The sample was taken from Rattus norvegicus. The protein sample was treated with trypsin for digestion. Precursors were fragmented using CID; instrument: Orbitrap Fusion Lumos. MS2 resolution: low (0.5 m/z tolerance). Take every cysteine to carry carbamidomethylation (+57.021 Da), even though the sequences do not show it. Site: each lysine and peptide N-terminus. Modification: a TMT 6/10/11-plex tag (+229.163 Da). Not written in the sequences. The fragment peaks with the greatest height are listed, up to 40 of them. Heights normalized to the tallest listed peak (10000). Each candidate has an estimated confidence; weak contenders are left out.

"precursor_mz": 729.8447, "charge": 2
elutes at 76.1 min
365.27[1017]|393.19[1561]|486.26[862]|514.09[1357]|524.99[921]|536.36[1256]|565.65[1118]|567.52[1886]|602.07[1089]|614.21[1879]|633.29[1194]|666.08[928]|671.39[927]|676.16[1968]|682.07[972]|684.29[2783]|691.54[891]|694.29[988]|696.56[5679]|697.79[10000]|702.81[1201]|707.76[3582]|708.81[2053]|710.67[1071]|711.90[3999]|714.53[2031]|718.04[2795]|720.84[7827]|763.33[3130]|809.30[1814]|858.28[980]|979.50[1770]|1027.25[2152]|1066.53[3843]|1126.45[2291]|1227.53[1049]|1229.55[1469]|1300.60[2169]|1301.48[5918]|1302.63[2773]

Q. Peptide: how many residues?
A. Residue count: 11.

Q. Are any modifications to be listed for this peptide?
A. Nope.

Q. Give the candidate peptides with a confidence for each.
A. {"YSSEGNCVTGR": 0.99}

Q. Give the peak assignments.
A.
- 763.33: y7
- 979.50: y9
- 1066.53: y10
- 393.19: b1
- 567.52: b3
- 696.56: b4
- 1126.45: b8
- 1227.53: b9
- 365.27: a1
- 720.84: parent-H2O^2

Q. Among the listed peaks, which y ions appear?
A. y7, y9 and y10.

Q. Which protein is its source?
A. UPAR/Ly6 domain-containing protein (Gm9513, A0ABK0LEM8), residues 30 to 40.